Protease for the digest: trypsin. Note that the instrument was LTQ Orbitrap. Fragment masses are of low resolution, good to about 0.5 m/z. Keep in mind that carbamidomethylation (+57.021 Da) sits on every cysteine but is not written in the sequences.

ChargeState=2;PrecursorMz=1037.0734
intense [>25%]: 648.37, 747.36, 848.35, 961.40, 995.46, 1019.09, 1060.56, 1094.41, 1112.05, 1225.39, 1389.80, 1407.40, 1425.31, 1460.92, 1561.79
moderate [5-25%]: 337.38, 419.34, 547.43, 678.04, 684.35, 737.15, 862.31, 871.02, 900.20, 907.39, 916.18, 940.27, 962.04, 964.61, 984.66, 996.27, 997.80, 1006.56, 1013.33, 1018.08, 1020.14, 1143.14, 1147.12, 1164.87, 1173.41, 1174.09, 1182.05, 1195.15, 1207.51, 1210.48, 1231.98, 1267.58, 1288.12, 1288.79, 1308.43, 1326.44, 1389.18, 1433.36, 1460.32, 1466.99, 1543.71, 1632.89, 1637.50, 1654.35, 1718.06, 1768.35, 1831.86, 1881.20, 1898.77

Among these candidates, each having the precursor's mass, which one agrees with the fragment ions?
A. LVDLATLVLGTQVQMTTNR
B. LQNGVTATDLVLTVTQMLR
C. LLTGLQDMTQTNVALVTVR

B
Matched b and y fragment ions: 5 for A, 22 for B and 1 for C.

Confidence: 99%
Annotated peaks: y(3) at 419.34; y(4) at 547.43; y(5) at 648.37; b(7) at 684.35; y(6) at 747.36; y(7) at 848.35; b(9) at 900.20; y(17)-H2O²⁺ at 907.39; y(8) at 961.40; b(10)-H2O at 995.46; b(10)-H2O 13C at 996.27; b(10) at 1013.33; y(9) at 1060.56; b(11)-H2O at 1094.41; y(10) at 1173.41; b(12)-H2O at 1207.51; b(12) at 1225.39; y(11) at 1288.79; b(13) at 1326.44; y(12) at 1389.80; y(13) at 1460.92; y(14)-H2O at 1543.71; y(14) at 1561.79; y(16) at 1718.06; y(17) at 1831.86; b(18) at 1898.77